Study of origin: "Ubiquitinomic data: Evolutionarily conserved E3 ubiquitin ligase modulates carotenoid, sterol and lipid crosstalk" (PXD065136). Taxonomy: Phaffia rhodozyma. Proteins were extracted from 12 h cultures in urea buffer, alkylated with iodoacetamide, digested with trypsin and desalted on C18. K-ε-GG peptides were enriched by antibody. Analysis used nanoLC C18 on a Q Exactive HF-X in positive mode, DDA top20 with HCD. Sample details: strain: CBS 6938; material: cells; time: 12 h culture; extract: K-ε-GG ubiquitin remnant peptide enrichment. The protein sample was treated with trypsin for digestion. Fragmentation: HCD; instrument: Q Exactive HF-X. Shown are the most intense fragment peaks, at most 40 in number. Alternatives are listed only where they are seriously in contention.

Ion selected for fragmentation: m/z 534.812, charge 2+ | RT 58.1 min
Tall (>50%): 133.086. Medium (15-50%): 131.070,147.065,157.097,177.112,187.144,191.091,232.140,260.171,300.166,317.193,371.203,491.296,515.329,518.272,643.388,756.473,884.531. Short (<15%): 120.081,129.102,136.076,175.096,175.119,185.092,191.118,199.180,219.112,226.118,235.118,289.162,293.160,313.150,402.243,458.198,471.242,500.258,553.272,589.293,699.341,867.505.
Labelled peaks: 175.119: y1 +R; 289.162: y2 +N; 402.243: y3 +L; 515.329: y4 +L; 643.388: y5 +Q; 756.473: y6 +L; 884.531: y7 +Q; 491.296: y8 2+ +P; 185.092: b2 +SP; 313.150: b3 +Q; 867.505: y7-NH3; 157.097: a2
Likeliest peptide: SPQLQLLNR
Reliability: 99%
Other contenders: none in contention
Elemental formula: C46H81N15O14
Bonds covered: 8 of 8
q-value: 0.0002
Protein match: Uncharacterized conserved protein (A0A0F7SLH2)
Location: 97-105
Taxon: Phaffia rhodozyma
Stretches of unproven order: none